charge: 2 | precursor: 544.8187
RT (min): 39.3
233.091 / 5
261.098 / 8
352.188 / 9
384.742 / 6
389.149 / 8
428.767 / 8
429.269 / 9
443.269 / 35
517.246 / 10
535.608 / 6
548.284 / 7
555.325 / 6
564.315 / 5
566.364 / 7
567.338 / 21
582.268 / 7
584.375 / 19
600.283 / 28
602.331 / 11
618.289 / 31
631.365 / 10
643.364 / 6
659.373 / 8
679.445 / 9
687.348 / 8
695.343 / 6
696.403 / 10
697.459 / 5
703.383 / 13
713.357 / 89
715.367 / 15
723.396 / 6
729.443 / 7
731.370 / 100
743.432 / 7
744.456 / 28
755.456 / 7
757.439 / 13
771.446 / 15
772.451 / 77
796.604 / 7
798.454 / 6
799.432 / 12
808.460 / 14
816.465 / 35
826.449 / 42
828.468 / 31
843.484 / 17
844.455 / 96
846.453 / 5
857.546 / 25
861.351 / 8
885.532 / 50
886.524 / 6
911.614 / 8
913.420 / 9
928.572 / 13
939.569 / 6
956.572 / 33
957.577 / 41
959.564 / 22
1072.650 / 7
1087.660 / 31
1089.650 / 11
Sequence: MEQKTIILI
Estimated confidence: 99%
Calculated monoisotopic mass: 1087.6311 Da
Intensity explained: 42%
Bonds covered: 7 of 8
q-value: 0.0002
Organism: Homo sapiens
Fragment ions: 233.091 = a2; 261.098 = b2; 389.149 = b3; 517.246 = b4; 600.283 = b5-H2O; 618.289 = b5; 703.383 = a6; 713.357 = b6-H2O; 731.370 = b6; 816.465 = a7; 826.449 = b7-H2O; 844.455 = b7; 957.577 = b8

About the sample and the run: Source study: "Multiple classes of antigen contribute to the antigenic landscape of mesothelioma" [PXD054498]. Taxon: Homo sapiens. Experimental condition: material: pleural effusion cells; clinical group: epithelioid malignant pleural mesothelioma; extract: HLA class I peptides (W6/32 immunoprecipitation). Measurement was carried out with no protease digestion. The data come from Bruker Daltonics timsTOF series.